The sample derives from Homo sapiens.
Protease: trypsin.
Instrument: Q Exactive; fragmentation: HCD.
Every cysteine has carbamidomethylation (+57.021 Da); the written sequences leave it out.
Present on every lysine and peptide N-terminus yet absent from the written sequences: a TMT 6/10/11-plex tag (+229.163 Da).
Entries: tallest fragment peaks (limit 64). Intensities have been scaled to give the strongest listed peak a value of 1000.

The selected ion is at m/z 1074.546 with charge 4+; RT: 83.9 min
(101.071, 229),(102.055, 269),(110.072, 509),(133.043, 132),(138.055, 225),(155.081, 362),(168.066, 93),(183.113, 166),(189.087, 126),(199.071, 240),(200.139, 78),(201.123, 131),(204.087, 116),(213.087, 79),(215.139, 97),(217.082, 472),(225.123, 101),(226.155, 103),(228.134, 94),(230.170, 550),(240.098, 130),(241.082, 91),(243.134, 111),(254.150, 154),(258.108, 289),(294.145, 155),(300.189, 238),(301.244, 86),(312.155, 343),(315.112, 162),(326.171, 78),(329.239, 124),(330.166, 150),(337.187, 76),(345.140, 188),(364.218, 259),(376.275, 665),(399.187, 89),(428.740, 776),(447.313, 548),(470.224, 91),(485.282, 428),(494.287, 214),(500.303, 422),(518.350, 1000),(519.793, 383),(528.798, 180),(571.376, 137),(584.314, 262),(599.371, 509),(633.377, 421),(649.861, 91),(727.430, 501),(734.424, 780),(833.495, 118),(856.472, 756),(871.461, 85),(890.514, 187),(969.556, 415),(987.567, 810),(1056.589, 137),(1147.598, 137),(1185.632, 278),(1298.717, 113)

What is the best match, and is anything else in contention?
1. VGNVQELSELSEQVLETLHDAM[Oxidation]HETLCPGVTDAAK (confidence 98%)

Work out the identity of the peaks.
{"376.275": "y(1)", "447.313": "y(2)", "518.350": "y(3)", "633.377": "y(4)", "734.424": "y(5)", "833.495": "y(6)", "890.514": "y(7)", "987.567": "y(8)", "494.287": "y(8)++", "1147.598": "y(9)", "329.239": "b(1)", "500.303": "b(3)", "599.371": "b(4)", "727.430": "b(5)", "856.472": "b(6)", "969.556": "b(7)", "1056.589": "b(8)", "1185.632": "b(9)", "1298.717": "b(10)", "485.282": "y(8)-H2O++", "301.244": "a(1)", "571.376": "a(4)", "155.081": "internal PG", "183.113": "internal LS-H2O", "189.087": "internal SE-CO", "199.071": "internal SE-H2O", "200.139": "internal VQ-CO", "201.123": "internal LS", "215.139": "internal TL", "217.082": "internal SE", "225.123": "internal EL-H2O", "228.134": "internal VQ", "240.098": "internal QE-H2O", "243.134": "internal EL", "254.150": "internal PGV", "258.108": "internal QE", "312.155": "internal ELS-H2O", "315.112": "internal CPG", "330.166": "internal ELS", "345.140": "internal SEQ", "470.224": "internal PGVTD", "101.071": "Q immonium", "102.055": "E immonium", "110.072": "H immonium", "133.043": "C(cam) immonium", "230.170": "cleaved tag"}

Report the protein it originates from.
Collagen alpha-3(VI) chain (COL6A3, P12111), residues 1799 to 1833.